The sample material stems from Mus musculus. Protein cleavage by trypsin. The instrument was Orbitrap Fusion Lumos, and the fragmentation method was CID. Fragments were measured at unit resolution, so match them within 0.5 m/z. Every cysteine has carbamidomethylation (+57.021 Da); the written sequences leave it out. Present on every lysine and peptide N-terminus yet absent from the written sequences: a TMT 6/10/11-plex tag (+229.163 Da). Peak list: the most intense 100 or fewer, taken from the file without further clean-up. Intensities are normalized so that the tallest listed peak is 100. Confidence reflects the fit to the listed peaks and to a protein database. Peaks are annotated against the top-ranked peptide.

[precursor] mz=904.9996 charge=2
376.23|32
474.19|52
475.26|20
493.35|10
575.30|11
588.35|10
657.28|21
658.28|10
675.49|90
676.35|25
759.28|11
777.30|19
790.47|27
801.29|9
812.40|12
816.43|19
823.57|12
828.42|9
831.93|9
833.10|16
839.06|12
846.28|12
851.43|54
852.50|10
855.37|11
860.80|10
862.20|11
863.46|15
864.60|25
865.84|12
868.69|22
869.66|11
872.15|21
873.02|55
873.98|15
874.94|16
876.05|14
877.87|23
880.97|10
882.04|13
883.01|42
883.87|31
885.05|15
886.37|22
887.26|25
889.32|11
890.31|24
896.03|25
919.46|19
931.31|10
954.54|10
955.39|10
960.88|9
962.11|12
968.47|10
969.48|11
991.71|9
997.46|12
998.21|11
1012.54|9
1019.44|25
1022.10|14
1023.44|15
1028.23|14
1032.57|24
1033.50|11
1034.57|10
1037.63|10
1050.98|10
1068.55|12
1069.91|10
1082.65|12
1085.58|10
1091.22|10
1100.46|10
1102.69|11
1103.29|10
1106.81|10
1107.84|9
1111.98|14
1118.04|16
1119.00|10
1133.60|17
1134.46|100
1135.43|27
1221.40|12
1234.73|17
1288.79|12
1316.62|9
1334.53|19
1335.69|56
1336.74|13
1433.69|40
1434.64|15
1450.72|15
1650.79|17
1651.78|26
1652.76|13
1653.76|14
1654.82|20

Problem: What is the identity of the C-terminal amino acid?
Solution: Lysine [K].

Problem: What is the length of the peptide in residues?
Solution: Length: 12 residues.

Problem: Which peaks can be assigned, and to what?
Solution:
376.23  y1
474.19  b2
475.26  y2
575.30  b3
588.35  y3
675.49  y4
759.28  b5-H2O
777.30  b5
790.47  y5
896.03  prec-H2O++
919.46  y6
1019.44  b7
1032.57  y7
1033.50  y7 isotope
1133.60  y8
1134.46  b8
1135.43  b8 isotope
1234.73  y9
1316.62  b10-H2O
1334.53  b10
1335.69  y10
1336.74  y10 isotope
1433.69  b11
1434.64  b11 isotope
1450.72  y11

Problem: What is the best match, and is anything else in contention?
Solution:
#1 EDTTTLEDSLVK [0.99]

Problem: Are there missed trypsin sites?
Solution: None present.

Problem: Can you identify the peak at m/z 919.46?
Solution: The signal at m/z 919.46 is annotated y6: the last 6 residues (EDSLVK), charge 1+.